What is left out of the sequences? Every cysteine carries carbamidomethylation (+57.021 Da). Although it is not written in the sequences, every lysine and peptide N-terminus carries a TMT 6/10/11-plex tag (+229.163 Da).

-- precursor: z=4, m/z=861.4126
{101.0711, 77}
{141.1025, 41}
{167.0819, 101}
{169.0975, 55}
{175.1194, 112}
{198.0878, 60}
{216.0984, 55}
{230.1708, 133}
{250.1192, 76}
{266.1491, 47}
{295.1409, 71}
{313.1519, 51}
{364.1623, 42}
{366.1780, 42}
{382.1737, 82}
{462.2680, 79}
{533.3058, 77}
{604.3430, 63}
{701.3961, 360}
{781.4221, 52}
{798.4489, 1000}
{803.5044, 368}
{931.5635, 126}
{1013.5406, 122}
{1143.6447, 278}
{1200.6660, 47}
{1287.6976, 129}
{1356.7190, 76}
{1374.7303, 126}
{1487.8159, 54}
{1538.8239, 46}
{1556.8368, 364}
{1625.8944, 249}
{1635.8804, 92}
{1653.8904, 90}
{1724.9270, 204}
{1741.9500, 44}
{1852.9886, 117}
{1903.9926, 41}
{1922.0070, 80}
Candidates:
1) TKDQPDGSSLS(+79.97)PAQS(+79.97)PSQSQPPAASSLR - likely, 75%
2) TKDQPDGSSLS(+79.97)PAQSPS(+79.97)QSQPPAASSLR - long shot, 15%
Taxon: Homo sapiens
Interpreted peaks (best match): 101.07 = imm Q, 141.10 = internal-PA-28, 169.10 = internal-PA, 175.12 = y1, 198.09 = internal-SQ-18, 216.10 = internal-SQ, 230.17 = whole tag, 266.15 = internal-PPA, 295.14 = internal-PSQ-18, 313.15 = internal-PSQ, 462.27 = y4, 533.31 = y5, 604.34 = y6, 701.40 = y7, 781.42 = y8-17, 798.45 = y8, 803.50 = b3, 931.56 = b4, 1013.54 = y10, 1143.64 = b6, 1200.67 = b7, 1287.70 = b8, 1356.72 = b9-18, 1374.73 = b9, 1487.82 = b10, 1556.84 = b11-98, 1653.89 = b12-98, 1724.93 = b13-98, 1852.99 = b14-98

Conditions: The sample material stems from Homo sapiens. Sample details: strain: iPSC line with NKX2-1 GFP and SFTPC tdTomato reporters; material: iPSC-derived alveolar epithelial type 2 cells; genotype: doxycycline-inducible KRAS G12D in AAVS1; extract: phosphopeptide enrichment; tmt mix: doxycycline vs vehicle. Protein digestion was performed with trypsin. Data were collected on Q Exactive HF-X. Peaks come from MaxQuant's processed lists, in which most multiply charged fragments are given as 1+.